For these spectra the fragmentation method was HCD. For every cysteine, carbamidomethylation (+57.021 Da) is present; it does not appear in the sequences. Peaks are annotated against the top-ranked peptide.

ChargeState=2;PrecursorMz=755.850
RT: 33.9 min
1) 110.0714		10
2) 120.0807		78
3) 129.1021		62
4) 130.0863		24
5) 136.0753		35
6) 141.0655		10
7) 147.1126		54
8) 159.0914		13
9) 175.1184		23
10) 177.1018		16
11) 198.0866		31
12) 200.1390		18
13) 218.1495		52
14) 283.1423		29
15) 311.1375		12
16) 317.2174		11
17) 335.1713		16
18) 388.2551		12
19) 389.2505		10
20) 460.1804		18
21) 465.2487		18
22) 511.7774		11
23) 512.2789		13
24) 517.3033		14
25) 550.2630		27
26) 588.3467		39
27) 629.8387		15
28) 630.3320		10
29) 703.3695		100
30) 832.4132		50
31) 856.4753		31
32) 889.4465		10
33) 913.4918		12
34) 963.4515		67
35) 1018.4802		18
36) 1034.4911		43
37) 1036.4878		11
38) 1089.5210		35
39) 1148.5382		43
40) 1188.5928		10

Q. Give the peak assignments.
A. 120.08 -> immonium F, 141.07 -> b2-H2O, 175.12 -> y1, 198.09 -> b3-H2O, 389.25 -> y3, 460.18 -> b5-NH3, 517.30 -> y4, 588.35 -> y5, 703.37 -> y6, 832.41 -> y7, 963.45 -> y8, 1034.49 -> y9, 1148.54 -> y10

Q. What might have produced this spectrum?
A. {"ASGFNAMEDAQTLR": 0.99}

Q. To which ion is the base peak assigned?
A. The peak at m/z 703.3695 is assigned to y6, which represents the last 6 residues (DAQTLR), charge 1+.

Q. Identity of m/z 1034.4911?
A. The signal at m/z 1034.4911 is annotated y9: the last 9 residues (AMEDAQTLR), charge 1+.

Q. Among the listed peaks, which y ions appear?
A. y1, y3, y4, y5, y6, y7, y8, y9 and y10.